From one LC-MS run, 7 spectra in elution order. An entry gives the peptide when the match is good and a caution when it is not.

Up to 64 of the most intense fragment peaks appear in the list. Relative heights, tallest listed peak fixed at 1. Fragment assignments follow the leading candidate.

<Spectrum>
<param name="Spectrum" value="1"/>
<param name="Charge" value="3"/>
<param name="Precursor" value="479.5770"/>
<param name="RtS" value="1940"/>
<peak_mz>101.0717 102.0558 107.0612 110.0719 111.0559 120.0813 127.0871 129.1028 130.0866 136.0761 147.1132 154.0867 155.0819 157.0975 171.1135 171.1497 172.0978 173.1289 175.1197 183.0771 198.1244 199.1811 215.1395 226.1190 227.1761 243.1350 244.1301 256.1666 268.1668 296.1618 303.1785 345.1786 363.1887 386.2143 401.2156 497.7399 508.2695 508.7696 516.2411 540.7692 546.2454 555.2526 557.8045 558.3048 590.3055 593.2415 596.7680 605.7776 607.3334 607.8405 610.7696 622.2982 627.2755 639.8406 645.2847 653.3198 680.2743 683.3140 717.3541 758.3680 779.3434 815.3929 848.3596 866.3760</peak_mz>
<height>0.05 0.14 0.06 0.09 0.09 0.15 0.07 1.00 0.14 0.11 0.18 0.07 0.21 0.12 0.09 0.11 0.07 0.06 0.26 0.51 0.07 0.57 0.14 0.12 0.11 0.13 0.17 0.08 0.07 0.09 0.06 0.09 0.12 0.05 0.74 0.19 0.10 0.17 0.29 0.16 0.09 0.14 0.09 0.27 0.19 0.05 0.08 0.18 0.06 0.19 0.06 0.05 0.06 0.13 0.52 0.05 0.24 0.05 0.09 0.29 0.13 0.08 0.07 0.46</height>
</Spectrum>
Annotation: 102.0558 immonium E | 129.1028 y1-18 | 130.0866 y1-17 | 147.1132 y1 | 199.1811 a2 | 227.1761 b2 | 345.1786 y3-18 | 363.1887 y3 | 497.7399 y9^2 | 546.2454 y10-18^2 | 555.2526 y10^2 | 593.2415 y5 | 596.7680 y11-18^2 | 605.7776 y11^2 | 653.3198 y12-18^2 | 680.2743 y6 | 779.3434 y7 | 848.3596 y8-18 | 866.3760 y8
Candidate peptides:
1. LLTN(+0.98)KSVSDDSEK	confident

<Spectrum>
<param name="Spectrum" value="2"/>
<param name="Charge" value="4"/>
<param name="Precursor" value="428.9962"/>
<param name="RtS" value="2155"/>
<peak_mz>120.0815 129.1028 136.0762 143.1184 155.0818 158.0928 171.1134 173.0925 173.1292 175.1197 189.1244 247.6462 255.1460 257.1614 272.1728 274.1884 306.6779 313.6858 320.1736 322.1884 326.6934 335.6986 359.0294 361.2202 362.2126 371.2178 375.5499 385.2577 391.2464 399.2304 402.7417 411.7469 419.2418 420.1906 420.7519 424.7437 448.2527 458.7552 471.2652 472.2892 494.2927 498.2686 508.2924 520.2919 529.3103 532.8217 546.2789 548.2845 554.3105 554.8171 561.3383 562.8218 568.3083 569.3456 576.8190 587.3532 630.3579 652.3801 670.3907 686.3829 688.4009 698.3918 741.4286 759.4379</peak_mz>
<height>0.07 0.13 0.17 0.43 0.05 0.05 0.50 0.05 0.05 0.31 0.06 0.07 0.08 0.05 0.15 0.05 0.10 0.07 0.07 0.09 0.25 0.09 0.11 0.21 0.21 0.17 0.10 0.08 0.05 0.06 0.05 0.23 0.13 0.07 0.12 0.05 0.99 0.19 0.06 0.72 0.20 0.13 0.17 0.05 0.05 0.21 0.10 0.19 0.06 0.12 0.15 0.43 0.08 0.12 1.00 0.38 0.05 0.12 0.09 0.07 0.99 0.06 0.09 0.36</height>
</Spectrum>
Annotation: 136.0762 immonium Y | 158.0928 y1-17 | 175.1197 y1 | 257.1614 y2-17 | 274.1884 y2 | 320.1736 b2 | 361.2202 y3 | 391.2464 a3 | 419.2418 b3 | 424.7437 parent-17^4 | 448.2527 y4 | 458.7552 b7^2 | 498.2686 ETPR(+14.02) internal | 508.2924 b8^2 | 520.2919 a4 | 532.8217 y9^2 | 548.2845 b4 | 561.3383 y5 | 568.3083 b9-17^2 | 576.8190 b9^2 | 688.4009 y12-18^2 | 698.3918 y6
Candidate peptides:
1. RYVETPR(+14.02)VHISSVR	fairly confident

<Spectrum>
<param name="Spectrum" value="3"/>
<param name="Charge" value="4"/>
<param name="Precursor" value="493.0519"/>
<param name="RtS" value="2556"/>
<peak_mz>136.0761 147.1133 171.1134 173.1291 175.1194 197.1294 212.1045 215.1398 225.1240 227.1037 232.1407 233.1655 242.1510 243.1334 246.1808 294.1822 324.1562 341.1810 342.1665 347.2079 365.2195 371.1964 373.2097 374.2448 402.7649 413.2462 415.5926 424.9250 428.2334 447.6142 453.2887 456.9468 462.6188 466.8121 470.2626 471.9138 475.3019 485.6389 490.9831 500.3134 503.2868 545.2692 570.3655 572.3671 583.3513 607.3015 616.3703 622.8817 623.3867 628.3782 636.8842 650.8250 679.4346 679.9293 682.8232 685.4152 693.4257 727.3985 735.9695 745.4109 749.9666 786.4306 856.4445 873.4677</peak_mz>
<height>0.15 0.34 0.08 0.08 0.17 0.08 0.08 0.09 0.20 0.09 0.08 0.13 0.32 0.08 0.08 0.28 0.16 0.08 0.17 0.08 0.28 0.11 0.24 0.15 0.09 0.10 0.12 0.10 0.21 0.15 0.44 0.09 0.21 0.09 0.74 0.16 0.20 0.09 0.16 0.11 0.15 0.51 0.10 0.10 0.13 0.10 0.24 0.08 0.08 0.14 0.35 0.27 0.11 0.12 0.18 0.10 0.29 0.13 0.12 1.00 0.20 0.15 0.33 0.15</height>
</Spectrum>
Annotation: 147.1133 y1 | 175.1194 b3-18^2 | 324.1562 PPE internal | 373.2097 y3 | 402.7649 b7^2 | 424.9250 b11^3 | 462.6188 b12^3 | 466.8121 b8^2 | 470.2626 y4 | 500.3134 b13^3 | 572.3671 b10^2 | 583.3513 y5 | 636.8842 b11^2 | 693.4257 b12^2 | 749.9666 b13^2
Candidate peptides:
1. RPLARPIKPNEILPPEK at M+1	confident

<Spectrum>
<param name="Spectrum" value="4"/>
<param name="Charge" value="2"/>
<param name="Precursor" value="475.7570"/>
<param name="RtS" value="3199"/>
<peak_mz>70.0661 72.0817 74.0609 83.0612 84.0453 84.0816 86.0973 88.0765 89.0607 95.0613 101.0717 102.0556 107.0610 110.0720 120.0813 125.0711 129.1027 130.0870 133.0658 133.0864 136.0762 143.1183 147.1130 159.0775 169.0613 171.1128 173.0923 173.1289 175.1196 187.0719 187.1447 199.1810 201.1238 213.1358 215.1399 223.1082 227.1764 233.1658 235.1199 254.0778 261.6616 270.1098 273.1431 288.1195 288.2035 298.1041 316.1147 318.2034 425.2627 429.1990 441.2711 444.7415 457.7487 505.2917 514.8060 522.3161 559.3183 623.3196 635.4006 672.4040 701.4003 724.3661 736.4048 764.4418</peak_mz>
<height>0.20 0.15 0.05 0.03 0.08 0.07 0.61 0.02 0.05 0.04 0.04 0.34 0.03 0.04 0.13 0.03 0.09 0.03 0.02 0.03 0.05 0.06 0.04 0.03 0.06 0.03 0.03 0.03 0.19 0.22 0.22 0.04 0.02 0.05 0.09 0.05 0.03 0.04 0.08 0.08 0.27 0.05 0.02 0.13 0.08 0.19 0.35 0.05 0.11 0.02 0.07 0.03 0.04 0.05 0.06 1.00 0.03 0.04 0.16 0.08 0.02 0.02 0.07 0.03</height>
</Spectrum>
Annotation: 70.0661 immonium P | 74.0609 immonium T | 84.0453 immonium E-18 | 86.0973 immonium L/I | 102.0556 a1 | 110.0720 immonium H | 159.0775 a2 | 169.0613 b2-18 | 175.1196 y1 | 187.0719 b2 | 235.1199 PH internal | 261.6616 y4^2 | 288.1195 a3 | 288.2035 y2 | 298.1041 b3-18 | 316.1147 b3 | 318.2034 y5^2 | 425.2627 y3 | 429.1990 b4 | 505.2917 y4-17 | 522.3161 y4 | 635.4006 y5 | 764.4418 y6
Candidate peptides:
1. (+27.99)-TGELPHLR	leaning
2. T(+27.99)GELPHLR	doubtful
The fragments leave the site open.

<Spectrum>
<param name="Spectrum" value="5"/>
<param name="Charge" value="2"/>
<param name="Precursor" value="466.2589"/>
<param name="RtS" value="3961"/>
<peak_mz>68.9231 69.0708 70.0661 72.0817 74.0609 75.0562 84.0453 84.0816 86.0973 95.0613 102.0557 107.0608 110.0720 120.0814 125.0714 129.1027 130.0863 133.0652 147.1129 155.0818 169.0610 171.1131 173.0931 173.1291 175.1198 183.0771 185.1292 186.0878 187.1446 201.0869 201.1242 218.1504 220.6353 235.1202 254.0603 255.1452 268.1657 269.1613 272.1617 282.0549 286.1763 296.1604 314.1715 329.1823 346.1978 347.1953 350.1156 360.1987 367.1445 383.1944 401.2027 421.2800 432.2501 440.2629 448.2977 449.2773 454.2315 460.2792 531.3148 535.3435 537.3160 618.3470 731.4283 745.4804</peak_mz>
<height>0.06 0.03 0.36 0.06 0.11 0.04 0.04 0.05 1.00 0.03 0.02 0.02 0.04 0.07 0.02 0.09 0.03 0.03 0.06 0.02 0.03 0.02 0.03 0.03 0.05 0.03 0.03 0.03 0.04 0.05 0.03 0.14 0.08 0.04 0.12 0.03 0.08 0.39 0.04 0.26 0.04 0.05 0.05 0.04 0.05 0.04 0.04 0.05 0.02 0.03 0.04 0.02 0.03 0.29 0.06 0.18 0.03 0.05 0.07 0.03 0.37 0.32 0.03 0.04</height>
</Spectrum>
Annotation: 74.0609 immonium T | 84.0453 immonium E-18 | 84.0816 immonium K-17 | 86.0973 immonium L/I | 102.0557 immonium E | 129.1027 y1-18 | 130.0863 y1-17 | 147.1129 y1 | 173.0931 a2 | 183.0771 b2-18 | 201.0869 b2 | 201.1242 y2-17 | 218.1504 y2 | 272.1617 ISA internal | 286.1763 a3 | 296.1604 b3-18 | 314.1715 b3 | 329.1823 y3-18 | 347.1953 y3 | 383.1944 b4-18 | 401.2027 b4 | 454.2315 b5-18 | 460.2792 y4 | 531.3148 y5 | 618.3470 y6 | 731.4283 y7
Candidate peptides:
1. (+27.99)-ATISALEAK	fairly confident

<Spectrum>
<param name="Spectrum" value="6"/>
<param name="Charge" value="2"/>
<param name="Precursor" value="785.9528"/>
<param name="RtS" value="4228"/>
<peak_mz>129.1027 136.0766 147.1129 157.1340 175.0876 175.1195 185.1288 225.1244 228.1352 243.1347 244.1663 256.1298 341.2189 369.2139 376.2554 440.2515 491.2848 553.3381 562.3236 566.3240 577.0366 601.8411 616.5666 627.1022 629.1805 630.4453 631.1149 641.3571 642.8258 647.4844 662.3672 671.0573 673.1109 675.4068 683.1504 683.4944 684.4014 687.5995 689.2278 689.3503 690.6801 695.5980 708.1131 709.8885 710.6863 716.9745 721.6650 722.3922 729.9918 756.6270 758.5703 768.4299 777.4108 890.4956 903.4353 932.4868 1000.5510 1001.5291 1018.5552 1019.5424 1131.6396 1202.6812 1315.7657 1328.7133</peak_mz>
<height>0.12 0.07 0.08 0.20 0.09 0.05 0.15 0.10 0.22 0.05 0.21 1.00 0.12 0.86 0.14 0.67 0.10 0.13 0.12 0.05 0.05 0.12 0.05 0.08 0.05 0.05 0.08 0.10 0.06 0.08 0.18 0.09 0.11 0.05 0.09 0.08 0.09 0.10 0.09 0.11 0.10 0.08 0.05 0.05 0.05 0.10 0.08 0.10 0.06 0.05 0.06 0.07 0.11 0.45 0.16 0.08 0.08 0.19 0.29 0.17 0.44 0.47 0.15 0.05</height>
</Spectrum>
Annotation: 129.1027 y1-18 | 147.1129 y1 | 157.1340 LA-28 internal | 185.1288 LA internal | 228.1352 a2 | 256.1298 b2 | 341.2189 a3 | 369.2139 b3 | 376.2554 y3 | 440.2515 b4 | 491.2848 y4 | 553.3381 b5 | 562.3236 y5 | 566.3240 y10^2 | 601.8411 y11^2 | 675.4068 y6 | 768.4299 b7 | 890.4956 y8 | 1000.5510 y9-18 | 1001.5291 y9-17 | 1018.5552 y9 | 1131.6396 y10 | 1202.6812 y11 | 1315.7657 y12
Candidate peptides:
1. (+27.99)-QVLALQSQLADTKK	fairly confident

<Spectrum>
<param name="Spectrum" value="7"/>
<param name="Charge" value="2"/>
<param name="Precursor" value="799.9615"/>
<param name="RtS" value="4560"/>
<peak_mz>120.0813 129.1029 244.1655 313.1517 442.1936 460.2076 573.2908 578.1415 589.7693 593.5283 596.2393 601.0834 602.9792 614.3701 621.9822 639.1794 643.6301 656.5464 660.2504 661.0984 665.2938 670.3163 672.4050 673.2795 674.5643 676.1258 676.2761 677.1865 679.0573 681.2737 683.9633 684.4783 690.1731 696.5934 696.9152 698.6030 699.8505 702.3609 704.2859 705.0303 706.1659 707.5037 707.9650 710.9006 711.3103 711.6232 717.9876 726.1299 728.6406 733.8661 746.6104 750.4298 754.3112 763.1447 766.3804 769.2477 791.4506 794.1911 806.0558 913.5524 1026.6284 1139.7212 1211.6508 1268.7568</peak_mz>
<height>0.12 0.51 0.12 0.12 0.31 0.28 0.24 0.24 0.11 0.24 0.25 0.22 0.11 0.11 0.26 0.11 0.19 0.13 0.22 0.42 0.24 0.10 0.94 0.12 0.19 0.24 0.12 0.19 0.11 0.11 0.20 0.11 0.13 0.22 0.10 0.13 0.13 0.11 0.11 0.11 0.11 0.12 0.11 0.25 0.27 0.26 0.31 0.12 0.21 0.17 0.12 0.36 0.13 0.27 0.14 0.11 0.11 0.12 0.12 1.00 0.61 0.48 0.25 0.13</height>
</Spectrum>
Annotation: 313.1517 b3-18 | 442.1936 b4-18 | 460.2076 b4 | 573.2908 b5 | 672.4050 y6 | 791.4506 parent-17^2 | 913.5524 y8 | 1026.6284 y9 | 1139.7212 y10 | 1268.7568 y11
Candidate peptides:
1. (+27.99)-SSKELLLQPVTISR	doubtful
2. S(+27.99)SKELLLQPVTISR	doubtful
3. SS(+27.99)KELLLQPVTISR	doubtful
4. SSK(+27.99)ELLLQPVTISR	doubtful
The fragments leave the site open.

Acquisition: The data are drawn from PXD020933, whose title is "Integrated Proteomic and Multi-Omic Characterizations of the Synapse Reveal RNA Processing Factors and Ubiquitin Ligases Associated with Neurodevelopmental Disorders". Organisms in this study: Homo sapiens and Mus musculus. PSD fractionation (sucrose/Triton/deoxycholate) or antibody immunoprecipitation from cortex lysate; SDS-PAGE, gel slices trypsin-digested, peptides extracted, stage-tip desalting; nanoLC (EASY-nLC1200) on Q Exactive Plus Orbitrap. The sample: material: cortex; genotype: wild type; treatment: immunoprecipitation with anti-CUL3; time: adult; extract: immunoprecipitate. The enzyme used for digestion was trypsin. Fragmentation used: HCD.